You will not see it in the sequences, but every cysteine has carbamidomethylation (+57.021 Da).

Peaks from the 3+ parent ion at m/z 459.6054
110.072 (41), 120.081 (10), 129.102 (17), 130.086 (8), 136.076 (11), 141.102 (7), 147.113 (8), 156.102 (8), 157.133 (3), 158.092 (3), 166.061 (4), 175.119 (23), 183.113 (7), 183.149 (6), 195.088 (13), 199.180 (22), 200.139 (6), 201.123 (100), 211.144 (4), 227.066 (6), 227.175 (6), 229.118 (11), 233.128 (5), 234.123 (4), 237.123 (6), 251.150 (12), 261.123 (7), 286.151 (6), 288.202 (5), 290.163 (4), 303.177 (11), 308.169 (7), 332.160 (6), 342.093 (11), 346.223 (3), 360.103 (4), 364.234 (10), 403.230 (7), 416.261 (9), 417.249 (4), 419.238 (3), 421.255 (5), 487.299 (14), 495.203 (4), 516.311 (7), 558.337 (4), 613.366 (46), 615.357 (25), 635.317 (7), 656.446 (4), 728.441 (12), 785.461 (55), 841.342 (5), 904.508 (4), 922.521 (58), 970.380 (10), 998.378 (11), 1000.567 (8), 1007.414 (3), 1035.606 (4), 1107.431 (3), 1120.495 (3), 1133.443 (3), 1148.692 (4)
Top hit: DIILHGLGAAIQR (prob. 99%)
PTMs: none | Formula: C61H105N19O17 | Calculated mass: 1375.7936 Da | Precursor mass error: +0.6 ppm | Share of listed intensity explained: 61% | Cleavages seen: 11 of 12 | Source protein: Ribonuclease P protein subunit p20 (LOC118269384, A0A2H1VEU6) | Taxon: Spodoptera frugiperda | Precursor neutral mass: 1375.794 Da
Fragment ions:
110.072 41 immonium H
120.081 10 none
129.102 17 none
130.086 8 none
136.076 11 none
141.102 7 none
147.113 8 none
156.102 8 none
157.133 3 none
158.092 3 y1-17
166.061 4 none
175.119 23 y1
183.113 7 none
183.149 6 none
195.088 13 int HG
199.180 22 int II-28
200.139 6 none
201.123 100 a2
211.144 4 none
227.066 6 none
227.175 6 int II
229.118 11 b2
233.128 5 none
234.123 4 none
237.123 6 none
251.150 12 int LH
261.123 7 none
286.151 6 y2-17
288.202 5 none
290.163 4 none
303.177 11 y2
308.169 7 int LHG
332.160 6 none
342.093 11 none
346.223 3 none
360.103 4 none
364.234 10 int ILH
403.230 7 none
416.261 9 y3
417.249 4 none
419.238 3 none
421.255 5 int ILHG
487.299 14 y4
495.203 4 none
516.311 7 none
558.337 4 y5
613.366 46 none
615.357 25 y6
635.317 7 none
656.446 4 none
728.441 12 y7
785.461 55 y8
841.342 5 none
904.508 4 none
922.521 58 y9
970.380 10 none
998.378 11 none
1000.567 8 none
1007.414 3 none
1035.606 4 y10
1107.431 3 none
1120.495 3 none
1133.443 3 none
1148.692 4 y11

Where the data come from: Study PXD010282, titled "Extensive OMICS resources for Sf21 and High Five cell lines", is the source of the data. Organisms in this study: Spodoptera frugiperda and Trichoplusia ni. Recorded for this sample: strain: Sf21; material: cells; extract: tryptic peptides, high pH reversed-phase prefractionated; method: MaxQuant Andromeda peak list, HCD FTMS. Digested with trypsin. Where isotope peaks gave a fragment's charge, it was converted to its singly charged m/z.